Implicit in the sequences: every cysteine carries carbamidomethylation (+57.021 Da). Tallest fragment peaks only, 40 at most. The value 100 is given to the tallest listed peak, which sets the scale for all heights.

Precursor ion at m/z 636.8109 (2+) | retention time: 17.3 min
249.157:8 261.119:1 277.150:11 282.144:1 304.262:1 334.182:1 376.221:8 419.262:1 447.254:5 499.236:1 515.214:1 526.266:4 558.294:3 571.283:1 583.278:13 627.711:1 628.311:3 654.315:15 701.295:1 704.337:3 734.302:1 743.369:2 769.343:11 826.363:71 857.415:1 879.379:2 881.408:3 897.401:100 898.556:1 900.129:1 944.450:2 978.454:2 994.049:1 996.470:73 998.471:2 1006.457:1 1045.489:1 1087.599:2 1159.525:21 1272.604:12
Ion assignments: y4 at 526.27, y5 at 583.28, y6 at 654.32, y7 at 769.34, y8 at 826.36, y9 at 897.40, y10 at 996.47, y11 at 1159.53, b2 at 277.15, b3 at 376.22, b4 at 447.25, y9-H2O at 879.38, y10-H2O at 978.45, a2 at 249.16, a4 at 419.26
Match: IYVAGDAGSYTR, very strong
Mods: none
Elemental formula: C56H85N15O19
Backbone bonds with an ion: 8 of 11
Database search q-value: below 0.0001
Species: Periconia digitata
Observed mass: 1271.607 Da

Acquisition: The sample is from Periconia digitata. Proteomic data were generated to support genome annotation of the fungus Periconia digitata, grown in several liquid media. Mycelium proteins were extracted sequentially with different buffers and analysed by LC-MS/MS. Conditions of this sample: strain: Y3 (CNCM I-4278); material: mycelium. Protease used: trypsin. The experiment used timsTOF Pro as its mass spectrometer.